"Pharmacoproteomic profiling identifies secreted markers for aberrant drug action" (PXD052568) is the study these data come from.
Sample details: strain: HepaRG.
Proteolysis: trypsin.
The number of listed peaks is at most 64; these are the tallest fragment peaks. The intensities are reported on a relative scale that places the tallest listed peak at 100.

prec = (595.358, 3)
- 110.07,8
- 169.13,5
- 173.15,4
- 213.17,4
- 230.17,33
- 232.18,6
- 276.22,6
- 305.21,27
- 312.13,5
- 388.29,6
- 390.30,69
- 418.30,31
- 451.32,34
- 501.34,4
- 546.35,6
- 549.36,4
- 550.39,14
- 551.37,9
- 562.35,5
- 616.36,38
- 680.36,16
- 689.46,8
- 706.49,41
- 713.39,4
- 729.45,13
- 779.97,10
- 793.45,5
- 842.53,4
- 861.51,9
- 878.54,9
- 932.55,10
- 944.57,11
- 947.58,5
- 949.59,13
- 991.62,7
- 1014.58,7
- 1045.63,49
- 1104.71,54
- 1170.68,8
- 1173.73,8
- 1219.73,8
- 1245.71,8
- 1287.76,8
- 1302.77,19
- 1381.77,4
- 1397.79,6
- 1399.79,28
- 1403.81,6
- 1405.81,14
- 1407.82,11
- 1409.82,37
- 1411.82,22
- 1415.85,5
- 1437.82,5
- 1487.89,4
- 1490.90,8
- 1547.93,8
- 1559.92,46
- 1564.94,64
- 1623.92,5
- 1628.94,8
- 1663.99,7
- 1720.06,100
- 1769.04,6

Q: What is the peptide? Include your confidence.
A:
* [+304.2071]-IM[+15.9949]DLLGDRVK[+304.2071], 99%

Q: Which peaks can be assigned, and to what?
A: 390.30 a1; 1104.71 y7; 706.49 y3; 616.36 b3-CH4SO; 451.32 y1; 418.30 b1; 305.21 intact tag; 1302.77 y9-CH4SO; 680.36 b3; 550.39 y2; 729.45 b4-CH4SO; 861.51 y5-NH3; 878.54 y5; 1170.68 b8-CH4SO; 689.46 y3-NH3; 1219.73 y8; 1014.58 b7-CH4SO; 991.62 y6; 793.45 b4; 842.53 b5-CH4SO; 501.34 b2-CH4SO

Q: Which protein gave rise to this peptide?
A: Amine oxidase [flavin-containing] B (MAOB, P27338), residues 221 to 230.

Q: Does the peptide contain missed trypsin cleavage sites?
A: Missed sites: 1, after R8.

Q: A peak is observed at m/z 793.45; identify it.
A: The signal at m/z 793.45 is annotated b4: the first 4 residues (IMDL), charge 1+.

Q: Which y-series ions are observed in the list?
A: y1, y2, y3, y5, y6, y7 and y8.